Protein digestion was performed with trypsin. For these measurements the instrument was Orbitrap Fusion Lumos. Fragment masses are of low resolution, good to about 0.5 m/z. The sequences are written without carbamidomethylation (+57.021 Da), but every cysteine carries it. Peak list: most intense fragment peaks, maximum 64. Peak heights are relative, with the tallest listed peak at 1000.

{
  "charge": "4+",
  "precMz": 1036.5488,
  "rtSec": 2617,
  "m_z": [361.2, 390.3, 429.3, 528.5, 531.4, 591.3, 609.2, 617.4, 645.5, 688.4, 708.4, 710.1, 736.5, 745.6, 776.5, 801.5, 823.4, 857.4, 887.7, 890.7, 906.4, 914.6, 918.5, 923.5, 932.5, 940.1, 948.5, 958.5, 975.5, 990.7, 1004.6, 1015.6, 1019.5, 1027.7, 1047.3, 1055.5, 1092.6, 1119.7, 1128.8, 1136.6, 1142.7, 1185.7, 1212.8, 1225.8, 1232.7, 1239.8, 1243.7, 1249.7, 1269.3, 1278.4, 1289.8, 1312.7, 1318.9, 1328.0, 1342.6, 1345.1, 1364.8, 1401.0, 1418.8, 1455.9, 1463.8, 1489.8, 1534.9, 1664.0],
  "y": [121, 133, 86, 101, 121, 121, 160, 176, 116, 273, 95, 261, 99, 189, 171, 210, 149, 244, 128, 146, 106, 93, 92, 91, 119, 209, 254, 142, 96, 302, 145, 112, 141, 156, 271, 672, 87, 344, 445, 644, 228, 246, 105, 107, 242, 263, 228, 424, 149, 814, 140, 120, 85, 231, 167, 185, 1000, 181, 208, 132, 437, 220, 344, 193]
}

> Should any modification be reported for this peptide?
Nope.

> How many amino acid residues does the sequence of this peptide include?
Its length is 40 residues.

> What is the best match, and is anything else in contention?
NVLVGHGVLDDLGEAVGELYLTGRPLIVTSPTPNDIAGDR (confidence 0.99)

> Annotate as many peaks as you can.
y8++ = 429.3, y10++ = 528.5, y5+ = 531.4, b13++ = 645.5, b14++ = 710.1, b15++ = 745.6, b8+ = 776.5, b17++ = 823.4, y8+ = 857.4, y18++ = 940.1, y9+ = 958.5, y19++ = 990.7, b10+ = 1004.6, y20++ = 1047.3, y10+ = 1055.5, b11+ = 1119.7, y21++ = 1128.8, y11+ = 1142.7, b12+ = 1232.7, b24++ = 1239.8, y12+ = 1243.7, y23++ = 1249.7, y24-H2O++ = 1269.3, y24++ = 1278.4, b13+ = 1289.8, y25-H2O++ = 1318.9, y25++ = 1328.0, y13+ = 1342.6, b26++ = 1345.1, b14+ = 1418.8, y14+ = 1455.9, b15+ = 1489.8

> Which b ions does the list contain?
b8, b10, b11, b12, b13, b14, b15, b17, b24 and b26.

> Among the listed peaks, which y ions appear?
y5, y8, y9, y10, y11, y12, y13, y14, y18, y19, y20, y21, y23, y24 and y25.